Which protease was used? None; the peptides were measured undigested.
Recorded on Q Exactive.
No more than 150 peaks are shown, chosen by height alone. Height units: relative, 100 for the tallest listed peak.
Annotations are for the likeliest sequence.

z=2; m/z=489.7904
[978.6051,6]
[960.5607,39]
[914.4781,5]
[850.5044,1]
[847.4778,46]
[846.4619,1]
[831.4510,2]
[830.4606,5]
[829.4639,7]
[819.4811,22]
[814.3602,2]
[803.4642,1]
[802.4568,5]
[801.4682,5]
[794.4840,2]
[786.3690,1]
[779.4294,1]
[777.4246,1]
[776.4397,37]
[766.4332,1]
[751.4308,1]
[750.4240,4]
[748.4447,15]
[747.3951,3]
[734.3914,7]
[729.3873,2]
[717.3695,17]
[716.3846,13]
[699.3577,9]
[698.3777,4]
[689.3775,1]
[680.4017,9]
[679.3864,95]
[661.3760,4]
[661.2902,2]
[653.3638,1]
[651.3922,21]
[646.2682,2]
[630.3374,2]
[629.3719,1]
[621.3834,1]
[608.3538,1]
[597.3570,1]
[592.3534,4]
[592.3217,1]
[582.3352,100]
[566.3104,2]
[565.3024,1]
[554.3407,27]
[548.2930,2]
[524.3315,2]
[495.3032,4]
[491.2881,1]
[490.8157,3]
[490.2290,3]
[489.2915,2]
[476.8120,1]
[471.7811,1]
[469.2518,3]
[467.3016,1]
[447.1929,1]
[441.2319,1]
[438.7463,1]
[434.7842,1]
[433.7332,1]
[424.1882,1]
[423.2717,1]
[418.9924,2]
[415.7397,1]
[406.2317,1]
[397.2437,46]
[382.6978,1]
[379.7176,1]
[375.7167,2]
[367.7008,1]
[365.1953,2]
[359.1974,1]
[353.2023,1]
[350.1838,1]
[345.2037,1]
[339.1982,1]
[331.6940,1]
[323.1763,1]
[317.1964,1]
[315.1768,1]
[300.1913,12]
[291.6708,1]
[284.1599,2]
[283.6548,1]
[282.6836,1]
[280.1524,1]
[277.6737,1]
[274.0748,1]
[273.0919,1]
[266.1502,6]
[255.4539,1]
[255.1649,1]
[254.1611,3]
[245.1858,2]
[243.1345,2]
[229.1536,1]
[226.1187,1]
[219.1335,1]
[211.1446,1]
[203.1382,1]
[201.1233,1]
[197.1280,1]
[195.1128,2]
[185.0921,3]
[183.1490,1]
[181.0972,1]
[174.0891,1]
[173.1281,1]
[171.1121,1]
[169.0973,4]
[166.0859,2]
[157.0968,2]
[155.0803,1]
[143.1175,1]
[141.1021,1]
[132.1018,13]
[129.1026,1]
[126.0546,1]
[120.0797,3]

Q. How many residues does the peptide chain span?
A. Residues: 10.

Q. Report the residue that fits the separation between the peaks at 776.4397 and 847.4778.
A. The gap amounts to 71.0381; the matching residue is alanine (A) at residue mass 71.0371.

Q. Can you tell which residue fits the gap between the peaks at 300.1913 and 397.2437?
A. For a gap of 97.0524, the match is proline (P), with residue mass 97.0528.

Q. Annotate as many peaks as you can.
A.
| m/z | ion |
|---|---|
| 582.3352 | b6 |
| 679.3864 | b7 |
| 397.2437 | y4 |
| 847.4778 | b9 |
| 776.4397 | b8 |
| 554.3407 | a6 |
| 819.4811 | a9 |
| 651.3922 | a7 |
| 748.4447 | a8 |
| 132.1018 | y1 |
| 300.1913 | y3 |
| 829.4639 | b9-H2O |
| 266.1502 | internal PPA |
| 830.4606 | b9-H2O+i |
| 592.3534 | internal PRAGLP |
| 169.0973 | internal PA |
| 661.3760 | b7-H2O |
| 495.3032 | internal PRAGL |
| 185.0921 | b2 |
| 469.2518 | b5 |
| 254.1611 | internal PR |
| 195.1128 | internal PP |
| 157.0968 | a2 |
| 794.4840 | y8 |
| 141.1021 | internal PA-CO |
| 291.6708 | b6²⁺ |
| 379.7176 | b8-H2O²⁺ |
| 565.3024 | b6-NH3 |
| 183.1490 | internal LP-CO |
| 203.1382 | y2 |
| 171.1121 | internal GL |
| 143.1175 | internal GL-CO |
| 211.1446 | internal LP |
| 255.1649 | internal PR+i |

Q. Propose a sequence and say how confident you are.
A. SPRAGLPPAL [99%]

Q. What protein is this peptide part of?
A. Ankyrin repeat domain-containing protein 33B (ANKRD33B, A6NCL7), residues 382 to 391.

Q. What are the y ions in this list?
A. y1, y2, y3, y4 and y8.

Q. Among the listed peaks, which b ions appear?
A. b2, b5, b6, b7, b8 and b9.